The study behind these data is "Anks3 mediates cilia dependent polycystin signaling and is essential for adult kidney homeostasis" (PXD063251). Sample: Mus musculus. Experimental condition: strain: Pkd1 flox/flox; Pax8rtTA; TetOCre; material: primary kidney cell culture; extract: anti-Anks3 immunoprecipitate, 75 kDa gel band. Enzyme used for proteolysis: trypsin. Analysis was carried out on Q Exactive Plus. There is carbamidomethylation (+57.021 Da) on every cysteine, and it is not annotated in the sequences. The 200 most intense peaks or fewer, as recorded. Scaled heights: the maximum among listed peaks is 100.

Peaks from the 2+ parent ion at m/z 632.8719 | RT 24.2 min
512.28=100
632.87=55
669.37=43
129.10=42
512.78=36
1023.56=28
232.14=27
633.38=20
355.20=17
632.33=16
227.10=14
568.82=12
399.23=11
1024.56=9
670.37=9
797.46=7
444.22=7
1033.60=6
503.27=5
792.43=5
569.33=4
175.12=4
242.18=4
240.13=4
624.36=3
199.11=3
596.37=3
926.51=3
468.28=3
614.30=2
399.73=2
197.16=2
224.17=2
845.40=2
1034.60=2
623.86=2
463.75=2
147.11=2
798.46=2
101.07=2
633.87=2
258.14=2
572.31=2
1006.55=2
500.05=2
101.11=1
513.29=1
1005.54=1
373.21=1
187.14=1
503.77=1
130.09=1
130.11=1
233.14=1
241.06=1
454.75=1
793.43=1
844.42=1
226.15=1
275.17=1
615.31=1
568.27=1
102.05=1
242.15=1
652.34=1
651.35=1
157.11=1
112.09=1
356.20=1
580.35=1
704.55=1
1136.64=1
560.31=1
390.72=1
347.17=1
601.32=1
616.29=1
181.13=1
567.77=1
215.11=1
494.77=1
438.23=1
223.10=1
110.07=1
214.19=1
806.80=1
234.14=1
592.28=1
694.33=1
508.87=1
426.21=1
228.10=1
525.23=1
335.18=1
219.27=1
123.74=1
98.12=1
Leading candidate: KLPEKPKPN(deam)GR [0.99]
Chemical formula: C56H97N17O16
Share of listed intensity explained: 79%
Bonds covered: 10 of 10
From protein: Protein LYRIC (Mtdh, Q80WJ7)
Species: Mus musculus
Residues whose order the peaks leave open: none
Annotated peaks: 101.11 a1; 102.05 immonium E; 112.09 immonium R-NH3; 157.11 y1-H2O; 175.12 y1; 199.11 int PE-CO; 214.19 a2; 215.11 y2-NH3; 224.17 b2-H2O; 226.15 int KP; 227.10 int PE; 228.10 int PE isotope; 232.14 y2; 233.14 y2 isotope; 240.13 int EK-H2O; 242.18 b2; 258.14 int EK; 335.18 y6 2+; 347.17 y3; 355.20 int PEK; 356.20 int PEK isotope; 390.72 y7-NH3 2+; 399.23 y7 2+; 399.73 y7 2+ isotope; 426.21 y4-H2O; 438.23 int PKPN(deam); 444.22 y4; 454.75 y8-H2O 2+; 463.75 y8 2+; 468.28 b4; 503.27 y9-H2O 2+; 503.77 y9-H2O 2+ isotope; 512.28 y9 2+; 512.78 y9 2+ isotope; 513.29 y9 2+ 2nd isotope; 560.31 y10-NH3 2+; 568.82 y10 2+; 569.33 y10 2+ isotope; 572.31 y5; 580.35 int PEKPK; 596.37 b5; 623.86 precursor-H2O 2+; 632.87 precursor 2+; 652.34 y6-NH3; 669.37 y6; 670.37 y6 isotope; 797.46 y7; 798.46 y7 isotope; 926.51 y8; 1005.54 y9-H2O; 1023.56 y9; 1024.56 y9 isotope; 1033.60 b9; 1034.60 b9 isotope; 1136.64 y10